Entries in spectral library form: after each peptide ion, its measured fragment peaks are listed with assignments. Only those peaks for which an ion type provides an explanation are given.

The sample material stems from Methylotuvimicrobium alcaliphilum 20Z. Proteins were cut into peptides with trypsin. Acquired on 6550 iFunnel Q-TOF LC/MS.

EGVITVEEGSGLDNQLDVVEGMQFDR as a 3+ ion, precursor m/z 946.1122
72.080 | 47 "imm V" / 86.096 | 51 "imm L/I" / 175.118 | 11 "y1" / 215.101 | 11 "int(DV)"
242.148 | 19 "int(QL)" / 258.143 | 11 "a3" / 286.140 | 60 "b3" / 290.143 | 13 "y2"
399.224 | 31 "b4" / 437.222 | 28 "y3" / 443.250 | 12 "int(ITVE)" / 471.222 | 13 "int(LDNQ)"
482.262 | 37 "b5-18" / 500.269 | 21 "b5" / 540.763 | 12 "y9^2+" / 565.272 | 41 "y4"
581.327 | 32 "b6-18" / 599.337 | 19 "b6" / 700.382 | 10 "a7" / 728.385 | 23 "b7"
753.333 | 100 "y6" / 857.432 | 16 "b8" / 882.377 | 72 "y7" / 981.441 | 30 "y8"
1063.472 | 11 "y9-17" / 1080.509 | 15 "y9" / 1171.581 | 12 "b12" / 1195.547 | 28 "y10"
Assignment confidence: 98%

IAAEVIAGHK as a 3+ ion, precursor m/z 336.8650
72.080 | 8 "imm V" / 86.097 | 100 "imm L/I" / 102.054 | 6 "imm E" / 110.070 | 4 "imm H"
185.127 | 12 "b2" / 272.125 | 3 "int(AAE)" / 300.152 | 3 "int(AEV)" / 371.193 | 5 "int(AAEV)"
385.210 | 6 "b4" / 412.230 | 11 "y4" / 413.238 | 6 "int(AEVI)" / 448.255 | 30 "y9^2+"
484.276 | 5 "b5" / 525.313 | 4 "y5"
Assignment confidence: 95%

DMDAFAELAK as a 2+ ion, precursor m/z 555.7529
86.096 | 90 "imm L/I" / 88.040 | 12 "a1" / 104.053 | 15 "imm M" / 120.080 | 17 "imm F"
147.113 | 8 "y1" / 157.133 | 23 "int(LA-28)" / 185.129 | 22 "int(LA)" / 218.148 | 11 "y2"
219.080 | 100 "a2" / 247.074 | 49 "b2" / 331.232 | 7 "y3" / 362.102 | 36 "b3"
433.136 | 18 "b4" / 443.250 | 23 "y4-17" / 531.310 | 21 "y5" / 678.381 | 35 "y6"
749.419 | 35 "y7" / 864.445 | 59 "y8"
Assignment confidence: 90%

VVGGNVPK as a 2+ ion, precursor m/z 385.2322
70.065 | 6 "imm P" / 72.081 | 77 "imm V" / 87.054 | 2 "imm N" / 129.101 | 17 "y1-18"
130.085 | 5 "y1-17" / 147.113 | 11 "y1" / 171.150 | 88 "a2" / 199.144 | 45 "b2"
244.166 | 11 "y2" / 514.296 | 2 "y5" / 571.320 | 100 "y6" / 670.388 | 15 "y7"
Assignment confidence: 99%